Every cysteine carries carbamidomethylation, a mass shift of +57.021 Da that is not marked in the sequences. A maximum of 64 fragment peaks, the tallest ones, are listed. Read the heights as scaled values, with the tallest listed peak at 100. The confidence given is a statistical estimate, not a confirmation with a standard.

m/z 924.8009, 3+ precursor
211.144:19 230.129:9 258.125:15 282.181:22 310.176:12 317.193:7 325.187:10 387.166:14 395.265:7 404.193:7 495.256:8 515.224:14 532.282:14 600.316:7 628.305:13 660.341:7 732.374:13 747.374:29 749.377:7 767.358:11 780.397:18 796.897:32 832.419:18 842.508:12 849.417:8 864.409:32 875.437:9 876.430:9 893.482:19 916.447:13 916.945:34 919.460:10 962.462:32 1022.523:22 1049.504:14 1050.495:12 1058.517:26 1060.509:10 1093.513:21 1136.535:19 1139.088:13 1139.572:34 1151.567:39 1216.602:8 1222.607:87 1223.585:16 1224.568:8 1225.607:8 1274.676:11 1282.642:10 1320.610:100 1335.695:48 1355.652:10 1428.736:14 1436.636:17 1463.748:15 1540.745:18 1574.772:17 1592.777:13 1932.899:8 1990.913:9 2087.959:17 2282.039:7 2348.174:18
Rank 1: IAPLPPPPPPSSSVDPSSSSQSQSQAAR
Conf.: 90%
Theoretical neutral mass: 2771.3726 Da
Mass error: +3.0 ppm
Matched intensity: 22%
Backbone bonds with an ion: 11 of 27
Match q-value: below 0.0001
Protein: Autophagy-related protein 14 (SMACR_00601, A0A8S8ZL91)
Residues: 362-389
Precursor neutral mass: 2771.381 Da
Order not fixed by the main ion series: I1-P3, P5-D15, P16-S17, S24-Q25, A26-R28
Ions assigned: y13 = 1320.610 | y9 = 962.462 | y7 = 747.374 | b3 = 282.181 | y11 = 1136.535 | y10 = 1049.504 | y5 = 532.282 | y8 = 875.437 | y3 = 317.193 | y6 = 660.341 | b4 = 395.265

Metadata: The sample was taken from Sordaria macrospora. Conditions of this sample: strain: R19027 (wild type); genotype: wild type; genome: PRJNA391581; material: mycelium; time: 7 days; medium: BMM liquid medium; method: trypsin digestion, pH 8. Protease: trypsin.